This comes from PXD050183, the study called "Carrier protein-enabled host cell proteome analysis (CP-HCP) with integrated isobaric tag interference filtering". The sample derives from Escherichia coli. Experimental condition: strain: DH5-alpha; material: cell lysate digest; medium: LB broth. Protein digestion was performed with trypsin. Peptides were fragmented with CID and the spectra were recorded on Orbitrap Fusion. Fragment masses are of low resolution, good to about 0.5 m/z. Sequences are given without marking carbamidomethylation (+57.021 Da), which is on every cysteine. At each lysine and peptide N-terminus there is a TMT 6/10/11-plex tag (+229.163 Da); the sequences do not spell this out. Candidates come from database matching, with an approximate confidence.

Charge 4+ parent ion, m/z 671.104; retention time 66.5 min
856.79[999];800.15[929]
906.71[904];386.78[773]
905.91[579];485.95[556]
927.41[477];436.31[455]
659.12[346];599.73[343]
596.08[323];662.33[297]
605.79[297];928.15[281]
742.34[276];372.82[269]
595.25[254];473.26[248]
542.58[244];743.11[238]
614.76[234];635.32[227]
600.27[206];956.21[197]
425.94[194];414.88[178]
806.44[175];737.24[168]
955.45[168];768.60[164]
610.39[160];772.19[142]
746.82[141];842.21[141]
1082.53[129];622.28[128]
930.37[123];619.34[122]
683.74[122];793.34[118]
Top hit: GQYGHVVIDMYPLEPGSNPK and a sodium ion in place of a proton (+21.982 Da), position not fixed by the fragments
Match probability: 0.90
Protein match: Elongation factor G (fusA, P0A6N0); Protein's organism: Escherichia coli
Fragment annotation:
856.79[999] "y13(2+)";800.15[929] "y12(2+)"
906.71[904] "unassigned";386.78[773] "b5(2+)"
905.91[579] "y14(2+)";485.95[556] "b7(2+)"
927.41[477] "b14(2+)";436.31[455] "b6(2+)"
659.12[346] "unassigned";599.73[343] "b9(2+)"
596.08[323] "unassigned";662.33[297] "unassigned"
605.79[297] "unassigned";928.15[281] "unassigned"
742.34[276] "y11(2+)";372.82[269] "unassigned"
595.25[254] "unassigned";473.26[248] "y2"
542.58[244] "b8(2+)";743.11[238] "unassigned"
614.76[234] "unassigned";635.32[227] "b4"
600.27[206] "unassigned";956.21[197] "unassigned"
425.94[194] "unassigned";414.88[178] "y6(2+)"
806.44[175] "unassigned";737.24[168] "unassigned"
955.45[168] "y15(2+)";768.60[164] "unassigned"
610.39[160] "unassigned";772.19[142] "unassigned"
746.82[141] "b11(2+)";842.21[141] "unassigned"
1082.53[129] "unassigned";622.28[128] "unassigned"
930.37[123] "unassigned";619.34[122] "unassigned"
683.74[122] "unassigned";793.34[118] "unassigned"